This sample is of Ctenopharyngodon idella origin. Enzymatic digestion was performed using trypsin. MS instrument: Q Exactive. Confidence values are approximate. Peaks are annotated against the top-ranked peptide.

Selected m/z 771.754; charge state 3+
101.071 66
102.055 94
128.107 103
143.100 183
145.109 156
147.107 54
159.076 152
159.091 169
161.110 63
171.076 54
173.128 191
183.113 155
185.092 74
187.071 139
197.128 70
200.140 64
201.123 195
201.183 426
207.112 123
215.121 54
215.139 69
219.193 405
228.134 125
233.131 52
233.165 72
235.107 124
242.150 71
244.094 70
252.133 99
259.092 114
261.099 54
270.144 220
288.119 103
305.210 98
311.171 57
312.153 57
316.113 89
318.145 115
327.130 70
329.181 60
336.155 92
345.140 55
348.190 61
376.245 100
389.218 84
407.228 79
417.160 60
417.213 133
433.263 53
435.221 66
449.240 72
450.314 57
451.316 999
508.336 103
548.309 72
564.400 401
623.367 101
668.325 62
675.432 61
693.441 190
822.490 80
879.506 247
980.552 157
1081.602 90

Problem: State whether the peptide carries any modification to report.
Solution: Yes. What should be reported: an iTRAQ 8-plex tag on K18.

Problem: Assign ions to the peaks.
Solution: immonium Q 101.071 | immonium E 102.055 | a2 173.128 | b2-H2O 183.113 | b2 201.123 | b3-H2O 270.144 | TGE internal 288.119 | whole tag 305.210 | TLN-H2O internal 311.171 | GEE internal 316.113 | TSF-H2O internal 318.145 | QDT-H2O internal 327.130 | TLN internal 329.181 | TSF internal 336.155 | QDT internal 345.140 | SFI internal 348.190 | FIQ internal 389.218 | a4 407.228 | TGEE internal 417.160 | b4-H2O 417.213 | b4 435.221 | TSFI internal 449.240 | y1 451.316 | b5 548.309 | y2 564.400 | y3-H2O 675.432 | y3 693.441 | y4 822.490 | y5 879.506 | y6 980.552 | y7 1081.602

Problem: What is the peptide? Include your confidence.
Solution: VTSFIQDTLNLTTGEEIK[iTRAQ8plex] (0.99)

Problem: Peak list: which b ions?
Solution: b2, b4 and b5.

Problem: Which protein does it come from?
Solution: Antiviral effector Mx3 (K9JYG6), residues 346 to 363.